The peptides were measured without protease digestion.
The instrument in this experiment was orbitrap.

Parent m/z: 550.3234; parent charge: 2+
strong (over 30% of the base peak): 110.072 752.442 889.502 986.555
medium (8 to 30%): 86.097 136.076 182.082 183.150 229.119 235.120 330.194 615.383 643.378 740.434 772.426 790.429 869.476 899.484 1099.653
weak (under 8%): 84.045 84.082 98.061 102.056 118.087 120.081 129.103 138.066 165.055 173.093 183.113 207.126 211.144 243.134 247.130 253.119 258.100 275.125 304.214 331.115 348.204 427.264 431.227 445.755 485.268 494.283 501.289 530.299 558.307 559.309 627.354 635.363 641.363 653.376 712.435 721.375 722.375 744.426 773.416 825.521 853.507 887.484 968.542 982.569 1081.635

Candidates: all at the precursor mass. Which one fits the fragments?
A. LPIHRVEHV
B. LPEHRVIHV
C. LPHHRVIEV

C: LPHHRVIEV.

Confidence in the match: 0.99
Fragment annotation: 118.087 is y1+; 247.130 is y2+; 615.383 is y5+; 752.442 is y6+; 889.502 is y7+; 986.555 is y8+; 211.144 is b2+; 348.204 is b3+; 485.268 is b4+; 243.134 is b4++; 641.363 is b5+; 740.434 is b6+; 853.507 is b7+; 427.264 is b7++; 982.569 is b8+; 229.119 is y2-H2O+; 968.542 is y8-H2O+; 330.194 is b3-H2O+; 183.150 is a2+; 712.435 is a6+; 825.521 is a7+; 207.126 is int PH-CO; 235.120 is int PH; 275.125 is int HH; 431.227 is int HHR; 530.299 is int HHRV; 627.354 is int PHHRV; 84.045 is Imm-E-H2O; 86.097 is Imm-L/I; 102.056 is Imm-E; 110.072 is Imm-H